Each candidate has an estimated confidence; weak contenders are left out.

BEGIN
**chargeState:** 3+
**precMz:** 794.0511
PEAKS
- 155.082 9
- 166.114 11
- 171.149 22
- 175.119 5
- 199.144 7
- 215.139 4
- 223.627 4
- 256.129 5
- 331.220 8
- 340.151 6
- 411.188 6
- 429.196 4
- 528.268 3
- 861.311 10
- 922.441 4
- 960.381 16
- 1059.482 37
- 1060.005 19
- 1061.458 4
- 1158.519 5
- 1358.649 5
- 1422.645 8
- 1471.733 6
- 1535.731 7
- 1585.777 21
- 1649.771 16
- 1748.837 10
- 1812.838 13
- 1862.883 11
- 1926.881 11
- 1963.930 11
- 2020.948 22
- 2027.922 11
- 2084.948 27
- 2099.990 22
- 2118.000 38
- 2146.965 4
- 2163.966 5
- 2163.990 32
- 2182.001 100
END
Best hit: VVPGTNYNLEIQC(pam)GM(ox)IDDRR, 65%
Fragment assignments: 155.082 is PG internal; 166.114 is y2++; 171.149 is a2+; 175.119 is y1+; 199.144 is b2+; 223.627 is y3++; 256.129 is PGT internal; 331.220 is y2+; 1358.649 is y11-CH4SO+; 1422.645 is y11+; 1471.733 is y12-CH4SO+; 1535.731 is y12+; 1585.777 is y13-CH4SO+; 1649.771 is y13+; 1748.837 is y14-CH4SO+; 1812.838 is y14+; 1862.883 is y15-CH4SO+; 1926.881 is y15+; 1963.930 is y16-CH4SO+; 2020.948 is y17-CH4SO+; 2027.922 is y16+; 2084.948 is y17+; 2118.000 is y18-CH4SO+; 2163.990 is y18-H2O+; 2182.001 is y18+

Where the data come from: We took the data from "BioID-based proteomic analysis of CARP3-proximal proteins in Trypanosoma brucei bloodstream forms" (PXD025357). The origin of the sample is Trypanosoma brucei. Conditions of this sample: material: cells; time: bloodstream form. The digestion used trypsin. Spectrometer: Q Exactive. Peaks come from MaxQuant's processed lists, in which most multiply charged fragments are given as 1+.